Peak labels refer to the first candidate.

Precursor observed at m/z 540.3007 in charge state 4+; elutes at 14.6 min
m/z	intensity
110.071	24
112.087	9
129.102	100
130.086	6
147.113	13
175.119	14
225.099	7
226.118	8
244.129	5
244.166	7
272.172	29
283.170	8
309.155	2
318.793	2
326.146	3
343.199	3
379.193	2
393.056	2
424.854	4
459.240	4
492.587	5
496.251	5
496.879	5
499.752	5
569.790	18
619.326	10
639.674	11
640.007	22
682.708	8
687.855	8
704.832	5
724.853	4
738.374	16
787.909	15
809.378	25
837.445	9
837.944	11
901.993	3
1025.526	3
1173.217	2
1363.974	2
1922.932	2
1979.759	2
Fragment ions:
  175.119 y1 +R
  272.172 y2 +P
  283.170 y4(2+) +HR
  569.790 y10(2+)
  619.326 y11(2+) +V
  687.855 y12(2+) +H
  738.374 y13(2+) +T
  492.587 y13(3+)
  787.909 y14(2+) +V
  837.445 y15(2+) +V
  639.674 y17(3+) +DK
  343.199 internal-DKV
  110.071 immonium H
  112.087 immonium R-NH3
  640.007 y17(3+) M+1
  837.944 y15(2+) M+1
ID: IKDKVVTHVQSGTAEHRPR
Chance of being right: 98%
Alternative assignments: none
PTMs: none | Chemical formula: C92H156N32O28 | Error: -1.4 ppm | Share of listed intensity explained: 47% | Backbone bonds with an ion: 10 of 18 | Protein: Protein TANC1 (TANC1, Q9C0D5) | Neutral mass: 2157.174 Da

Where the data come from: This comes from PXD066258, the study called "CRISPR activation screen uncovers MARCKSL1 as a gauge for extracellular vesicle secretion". In terms of species, the sample is from Homo sapiens. The protein sample was treated with trypsin for digestion. Fragment ions were generated by HCD.